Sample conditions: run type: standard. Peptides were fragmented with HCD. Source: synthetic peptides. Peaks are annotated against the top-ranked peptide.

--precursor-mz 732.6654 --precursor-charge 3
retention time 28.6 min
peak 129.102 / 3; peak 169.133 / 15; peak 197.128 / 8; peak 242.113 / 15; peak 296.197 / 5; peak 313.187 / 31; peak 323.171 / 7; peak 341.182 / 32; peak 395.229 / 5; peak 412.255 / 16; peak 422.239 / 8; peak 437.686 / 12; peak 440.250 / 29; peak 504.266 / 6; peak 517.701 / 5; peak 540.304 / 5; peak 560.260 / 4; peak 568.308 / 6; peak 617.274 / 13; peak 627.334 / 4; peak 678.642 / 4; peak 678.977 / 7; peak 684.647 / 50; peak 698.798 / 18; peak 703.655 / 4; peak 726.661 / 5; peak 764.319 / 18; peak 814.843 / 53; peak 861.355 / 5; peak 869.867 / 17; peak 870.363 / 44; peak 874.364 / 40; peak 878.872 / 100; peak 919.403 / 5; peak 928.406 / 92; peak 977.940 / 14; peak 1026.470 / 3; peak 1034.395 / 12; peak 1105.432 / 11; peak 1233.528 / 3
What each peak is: 169.13 = PV-CO internal, 197.13 = PV internal, 242.11 = b3, 296.20 = PVV internal, 313.19 = a4, 323.17 = b4-H2O, 341.18 = b4, 412.26 = a5, 422.24 = b5-H2O, 437.69 = y7²⁺, 440.25 = b5, 517.70 = y8²⁺, 560.26 = y4, 568.31 = b6, 684.65 = y17³⁺, 698.80 = y11²⁺, 703.66 = y18³⁺, 726.66 = prec-H2O³⁺, 764.32 = y12²⁺, 814.84 = y13²⁺, 869.87 = y14-H2O²⁺, 870.36 = y14-NH3²⁺, 874.36 = y7, 878.87 = y14²⁺, 919.40 = y15-H2O²⁺, 928.41 = y15²⁺, 977.94 = y16²⁺, 1026.47 = y17²⁺, 1034.40 = y8, 1105.43 = y9, 1233.53 = y10
Call: SGPVVQTMYKAC(+57.02)PC(+57.02)GPC(+57.02)QR - 0.99
Measured neutral mass: 2194.974 Da | Order not shown by the fragments: P13-G15, P16-R19